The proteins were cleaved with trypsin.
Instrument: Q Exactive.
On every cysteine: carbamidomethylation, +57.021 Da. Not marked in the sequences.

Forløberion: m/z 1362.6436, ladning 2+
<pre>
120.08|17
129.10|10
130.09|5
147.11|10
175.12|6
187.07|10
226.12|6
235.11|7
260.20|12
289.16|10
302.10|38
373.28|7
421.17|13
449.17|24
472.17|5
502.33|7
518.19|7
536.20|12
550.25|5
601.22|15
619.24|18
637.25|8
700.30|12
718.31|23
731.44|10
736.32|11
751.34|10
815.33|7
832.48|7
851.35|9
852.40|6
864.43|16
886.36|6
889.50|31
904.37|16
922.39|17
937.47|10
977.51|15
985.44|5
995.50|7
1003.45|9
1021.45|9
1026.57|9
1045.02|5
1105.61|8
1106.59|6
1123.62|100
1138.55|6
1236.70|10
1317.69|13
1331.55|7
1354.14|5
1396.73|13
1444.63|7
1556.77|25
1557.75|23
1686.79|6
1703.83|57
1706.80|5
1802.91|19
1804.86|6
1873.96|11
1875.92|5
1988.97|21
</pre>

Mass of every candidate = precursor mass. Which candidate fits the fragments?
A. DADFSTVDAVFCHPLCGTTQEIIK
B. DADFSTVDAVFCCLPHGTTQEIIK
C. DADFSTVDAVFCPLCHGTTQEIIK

Answer: B, DADFSTVDAVFCCLPHGTTQEIIK.

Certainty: firm, 99%
Peak assignments: y1 (147.11); y2 (260.20); y3 (373.28); y4 (502.33); y6 (731.44); y7 (832.48); y8 (889.50); y9 (1026.57); y10 (1123.62); y11 (1236.70); y12 (1396.73); y13 (1556.77); y14 (1703.83); y15 (1802.91); y16 (1873.96); y16++ (937.47); y17 (1988.97); y20++ (1138.55); b2 (187.07); b3 (302.10); b4 (449.17); b5 (536.20); b6 (637.25); b7 (736.32); b8 (851.35); b9 (922.39); b10 (1021.45); y1-H2O (129.10); y1-NH3 (130.09); y10-H2O (1105.61); y10-NH3 (1106.59); y14-NH3 (1686.79); b5-H2O (518.19); b6-H2O (619.24); b7-H2O (718.31); b9-H2O (904.37); b10-H2O (1003.45); a4 (421.17); precursor-NH3++ (1354.14); int(FS) (235.11); imm F (120.08)